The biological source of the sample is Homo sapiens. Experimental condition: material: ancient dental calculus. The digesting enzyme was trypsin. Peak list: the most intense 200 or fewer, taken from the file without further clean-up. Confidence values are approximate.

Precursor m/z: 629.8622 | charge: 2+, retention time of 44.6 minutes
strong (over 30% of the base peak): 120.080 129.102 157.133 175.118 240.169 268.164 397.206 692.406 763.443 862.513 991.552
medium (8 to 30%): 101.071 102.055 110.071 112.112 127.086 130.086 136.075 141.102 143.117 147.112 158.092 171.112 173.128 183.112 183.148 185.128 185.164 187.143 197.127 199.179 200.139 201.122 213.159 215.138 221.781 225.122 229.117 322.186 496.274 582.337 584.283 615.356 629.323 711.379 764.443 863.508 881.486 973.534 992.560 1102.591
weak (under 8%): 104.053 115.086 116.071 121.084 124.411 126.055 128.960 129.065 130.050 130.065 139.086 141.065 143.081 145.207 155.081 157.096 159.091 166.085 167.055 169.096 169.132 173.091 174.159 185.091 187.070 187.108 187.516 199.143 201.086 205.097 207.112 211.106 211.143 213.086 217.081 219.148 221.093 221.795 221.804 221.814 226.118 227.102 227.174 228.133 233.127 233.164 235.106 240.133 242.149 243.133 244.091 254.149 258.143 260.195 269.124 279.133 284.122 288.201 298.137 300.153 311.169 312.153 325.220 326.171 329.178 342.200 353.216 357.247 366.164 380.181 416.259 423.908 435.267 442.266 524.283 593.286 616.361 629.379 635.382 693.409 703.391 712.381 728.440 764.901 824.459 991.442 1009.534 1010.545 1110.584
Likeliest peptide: [Delta:H(2)C(2)]-IQEVAGSLIFR (85%)
PTMs: an acetaldehyde adduct on the N-terminus; Calculated monoisotopic mass: 1257.7081 Da; Error: +1.4 ppm; Intensity explained: 50%; From protein: Resistin (RETN, Q9HD89); Protein positions: 32-42; Protein's organism: Homo sapiens; Residues the ladder does not order: I1-Q2, S7-L8
Fragment matches: 175.118: y1 | 322.186: y2 | 435.267: y3 | 635.382: y5 | 692.406: y6 | 763.443: y7 | 862.513: y8 | 991.552: y9 | 268.164: b2 | 397.206: b3 | 496.274: b4 | 158.092: y1-NH3 | 973.534: y9-H2O | 1102.591: y10-NH3 | 380.181: b3-NH3 | 112.112: a1 | 240.169: a2 | 129.065: int AG | 143.117: int VA-CO | 171.112: int VA | 173.128: int SL-CO | 183.112: int SL-H2O | 199.179: int LI-CO | 201.122: int SL | 211.106: int EV-H2O | 227.174: int LI | 228.133: int VAG | 229.117: int EV | 240.133: int GSL-H2O | 258.143: int GSL | 300.153: int EVA | 329.178: int AGSL | 101.071: Imm-Q | 102.055: Imm-E | 120.080: Imm-F | 121.084: Imm-F M+1 | 693.409: y6 M+1 | 764.443: y7 M+1 | 992.560: y9 M+1